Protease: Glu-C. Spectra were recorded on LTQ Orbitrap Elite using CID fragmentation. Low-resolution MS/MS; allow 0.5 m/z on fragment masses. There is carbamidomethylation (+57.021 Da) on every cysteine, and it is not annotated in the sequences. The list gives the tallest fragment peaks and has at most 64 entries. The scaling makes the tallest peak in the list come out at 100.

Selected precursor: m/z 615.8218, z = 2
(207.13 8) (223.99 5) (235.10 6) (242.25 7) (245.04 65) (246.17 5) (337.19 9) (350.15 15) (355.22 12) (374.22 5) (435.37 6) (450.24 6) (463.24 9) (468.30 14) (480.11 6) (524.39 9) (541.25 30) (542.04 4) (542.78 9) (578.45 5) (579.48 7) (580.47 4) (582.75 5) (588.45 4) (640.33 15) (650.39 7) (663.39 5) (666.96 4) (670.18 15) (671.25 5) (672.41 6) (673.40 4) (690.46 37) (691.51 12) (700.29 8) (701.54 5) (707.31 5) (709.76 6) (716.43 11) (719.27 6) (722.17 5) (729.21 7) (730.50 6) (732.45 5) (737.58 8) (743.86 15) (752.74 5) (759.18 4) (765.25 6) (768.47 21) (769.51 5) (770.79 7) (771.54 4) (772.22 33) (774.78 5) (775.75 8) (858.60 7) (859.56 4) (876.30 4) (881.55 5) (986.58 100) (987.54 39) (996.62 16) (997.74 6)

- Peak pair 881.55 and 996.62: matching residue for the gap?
  The match is aspartate (D): gap 115.07, residue mass 115.03.

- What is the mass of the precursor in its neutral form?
  1229.629 Da, from (m/z − 1.00728) × 2.

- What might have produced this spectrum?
  1. SFDIKVPAGAPE [very high, 99%]

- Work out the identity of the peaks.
  207.13 a2+, 235.10 b2+, 245.04 y2+, 350.15 b3+, 355.22 y4-H2O+, 463.24 b4+, 541.25 y6+, 640.33 y7+, 672.41 b6-H2O+, 690.46 b6+, 691.51 b6+ M+1, 768.47 y8+, 858.60 b8+, 859.56 b8+ M+1, 881.55 y9+, 986.58 b10+, 987.54 b10+ M+1, 996.62 y10+, 997.74 y10+ M+1

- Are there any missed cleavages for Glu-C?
  Zero missed sites.

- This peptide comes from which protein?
  DnaJ-related protein spj1 (spj1, O94625), residues 227 to 238.